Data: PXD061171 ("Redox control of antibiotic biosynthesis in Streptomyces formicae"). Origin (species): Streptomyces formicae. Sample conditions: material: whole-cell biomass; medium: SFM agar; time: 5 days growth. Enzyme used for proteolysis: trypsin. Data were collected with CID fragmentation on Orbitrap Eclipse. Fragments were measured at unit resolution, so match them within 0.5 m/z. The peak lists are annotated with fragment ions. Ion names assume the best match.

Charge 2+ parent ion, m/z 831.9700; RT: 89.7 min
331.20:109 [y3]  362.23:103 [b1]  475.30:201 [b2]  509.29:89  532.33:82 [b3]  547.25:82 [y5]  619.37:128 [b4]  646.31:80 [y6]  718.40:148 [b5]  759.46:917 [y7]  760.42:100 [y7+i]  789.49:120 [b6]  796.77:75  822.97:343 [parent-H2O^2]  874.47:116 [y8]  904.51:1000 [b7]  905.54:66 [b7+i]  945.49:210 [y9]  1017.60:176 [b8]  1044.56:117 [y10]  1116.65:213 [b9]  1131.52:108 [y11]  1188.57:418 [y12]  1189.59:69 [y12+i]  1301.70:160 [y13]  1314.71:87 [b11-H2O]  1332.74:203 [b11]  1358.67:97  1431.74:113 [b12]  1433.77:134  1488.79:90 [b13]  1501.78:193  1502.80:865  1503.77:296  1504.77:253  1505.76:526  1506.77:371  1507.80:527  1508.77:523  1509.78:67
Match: [TMTpro]-GLGSVADIVSEVGR (prob. 99%)
Formula: C65[13C]7H124N18[15N]2O24
Precursor error: -1.1 ppm
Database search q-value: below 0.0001
Protein match: Exoenzymes regulatory protein AepA in lipid-linked oligosaccharide synthesis cluster (KY5_0439c, A0A291Q1R6)
Location: 82-95
Organism: Streptomyces formicae
Stretches of unproven order: S10-E11